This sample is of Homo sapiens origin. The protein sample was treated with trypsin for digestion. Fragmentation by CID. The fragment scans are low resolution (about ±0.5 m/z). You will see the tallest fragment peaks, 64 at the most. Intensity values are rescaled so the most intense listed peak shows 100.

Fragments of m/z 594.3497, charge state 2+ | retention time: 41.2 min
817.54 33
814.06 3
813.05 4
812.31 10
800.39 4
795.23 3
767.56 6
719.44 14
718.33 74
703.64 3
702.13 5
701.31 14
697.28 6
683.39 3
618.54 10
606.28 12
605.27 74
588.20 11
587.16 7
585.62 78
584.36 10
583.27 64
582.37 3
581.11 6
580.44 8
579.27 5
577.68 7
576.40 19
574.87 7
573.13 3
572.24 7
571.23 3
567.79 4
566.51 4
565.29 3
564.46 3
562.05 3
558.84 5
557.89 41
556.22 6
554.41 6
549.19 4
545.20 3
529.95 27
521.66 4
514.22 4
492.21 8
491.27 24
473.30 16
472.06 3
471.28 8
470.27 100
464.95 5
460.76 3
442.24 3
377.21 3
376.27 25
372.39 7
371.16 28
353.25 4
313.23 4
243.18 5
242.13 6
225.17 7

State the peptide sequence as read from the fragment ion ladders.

With m/z 594.3497 and charge 2+, the precursor has a neutral mass of 1186.685 Da.

y ladder (C-terminus first), start = water + proton (19.018):
y1 376.27: +357.25 = K(+229.16)
y2 491.27: +115.00 = D
y3 605.27: +114.00 = N
y4 718.33: +113.06 = L/I
y5 817.54: +99.21 = V
Last y -> MH+ (whole peptide): 370.15 = a stretch that the mass alone does not identify

b series, reading in from the N-terminus, initial value a proton (1.007):
b? 371.16: +370.15 = a stretch that the mass alone does not identify
b? 470.27: +99.11 = V
b? 583.27: +113.00 = L/I
b? 697.28: +114.01 = N
b? 812.31: +115.03 = D
The last b ion falls 357.37 short of MH+ minus water, which corresponds to K(+229.16)

Putting the steps together: (370.15 Da)VLNDK[TMT6plex]. This is not a full sequence. Read L as L or I.

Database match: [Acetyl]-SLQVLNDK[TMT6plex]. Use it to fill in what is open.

The gap of 370.15 is [Acetyl]-SLQ, calculated 370.185.
The peptide's calculated mass is 1186.676 Da.

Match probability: 99%
Marked peaks: b4 at 470.27, prec-H2O 2+ at 585.62, y3 at 605.27, y4 at 718.33, b5 at 583.27, y5 at 817.54, b3 at 371.16, y7 2+ at 529.95, y1 at 376.27, y2 at 491.27, y2-H2O or y6 2+ at 473.30, y4 isotope at 719.44, y4-NH3 at 701.31, y3 isotope at 606.28, y3-NH3 at 588.20, b5 isotope at 584.36, b7 at 812.31, y2 isotope at 492.21, b4 isotope at 471.28, b2-H2O at 225.17, b6 at 697.28, y4-NH3 isotope at 702.13, b3-H2O at 353.25, b5-H2O at 565.29, y1 isotope at 377.21, a4 at 442.24